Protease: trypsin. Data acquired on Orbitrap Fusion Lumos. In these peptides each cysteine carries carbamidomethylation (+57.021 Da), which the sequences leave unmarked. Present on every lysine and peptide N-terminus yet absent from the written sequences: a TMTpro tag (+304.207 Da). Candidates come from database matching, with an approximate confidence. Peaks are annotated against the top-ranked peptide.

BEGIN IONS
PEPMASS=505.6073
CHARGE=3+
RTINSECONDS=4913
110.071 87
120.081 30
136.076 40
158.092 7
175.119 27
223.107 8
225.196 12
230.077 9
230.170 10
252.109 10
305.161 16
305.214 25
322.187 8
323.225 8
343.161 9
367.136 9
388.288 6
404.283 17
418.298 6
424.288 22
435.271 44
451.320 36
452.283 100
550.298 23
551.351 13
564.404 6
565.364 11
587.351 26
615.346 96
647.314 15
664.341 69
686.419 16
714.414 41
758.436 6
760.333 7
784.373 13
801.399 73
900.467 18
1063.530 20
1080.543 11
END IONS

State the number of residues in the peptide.
Number of residues: 9.

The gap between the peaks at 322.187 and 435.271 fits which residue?
The step is 113.084; leucine or isoleucine (L/I) has residue mass 113.084 and matches it.

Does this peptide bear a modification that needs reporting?
Nope.

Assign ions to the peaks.
175.12 is y1, 322.19 is y2, 435.27 is y3, 550.30 is y4, 664.34 is y5, 801.40 is y6, 900.47 is y7, 1063.53 is y8, 452.28 is b1, 615.35 is b2, 714.41 is b3, 1080.54 is b6, 158.09 is y1-NH3, 305.16 is y2-NH3, 647.31 is y5-NH3, 784.37 is y6-NH3, 424.29 is a1, 587.35 is a2, 686.42 is a3, 230.08 is int ND, 252.11 is int HN, 343.16 is int NDI, 367.14 is int HND, 110.07 is imm H, 120.08 is imm F, 136.08 is imm Y, 305.21 is whole tag

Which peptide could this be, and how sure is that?
FYVHNDIFR
Chance of being right: 0.99
Not ruled out: none

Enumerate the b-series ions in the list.
b1, b2, b3 and b6.